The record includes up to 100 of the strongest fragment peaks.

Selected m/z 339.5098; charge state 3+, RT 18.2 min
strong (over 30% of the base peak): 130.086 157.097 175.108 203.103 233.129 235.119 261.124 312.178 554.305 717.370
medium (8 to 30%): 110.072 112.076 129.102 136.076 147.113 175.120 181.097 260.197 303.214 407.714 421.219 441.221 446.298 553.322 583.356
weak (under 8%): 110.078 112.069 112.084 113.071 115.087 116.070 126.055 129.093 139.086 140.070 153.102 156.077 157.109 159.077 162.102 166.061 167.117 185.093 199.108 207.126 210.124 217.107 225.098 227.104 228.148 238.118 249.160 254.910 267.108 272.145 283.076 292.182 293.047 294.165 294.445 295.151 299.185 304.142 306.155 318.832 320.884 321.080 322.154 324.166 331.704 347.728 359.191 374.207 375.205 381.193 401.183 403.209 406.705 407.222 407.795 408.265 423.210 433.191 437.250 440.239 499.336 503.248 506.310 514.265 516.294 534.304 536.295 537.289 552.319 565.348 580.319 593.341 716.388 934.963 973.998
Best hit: TTPYLQ[Deamidated]HR
Probability: 0.99
Other contenders: none in contention
PTMs: deamidation on Q6
Calculated mass: 1015.5087 Da
Matched intensity: 38%
Species: Homo sapiens
Precursor neutral mass: 1015.508 Da
Residues whose order the peaks leave open: none
Explained peaks:
175.120  y1
312.178  y2
441.221  y3
554.305  y4
717.370  y5
359.191  y5^2+
407.714  y6^2+
272.145  y6^3+
203.103  b2
157.109  y1-18
295.151  y2-17
423.210  y3-18
536.295  y4-18
185.093  b2-18
175.108  a2
374.207  int. PYL
503.248  int. PYLQ[Deamidated]
110.072  immonium H
136.076  immonium Y

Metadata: Origin (species): Homo sapiens. The digestion used trypsin. The experiment used HCD for fragmentation.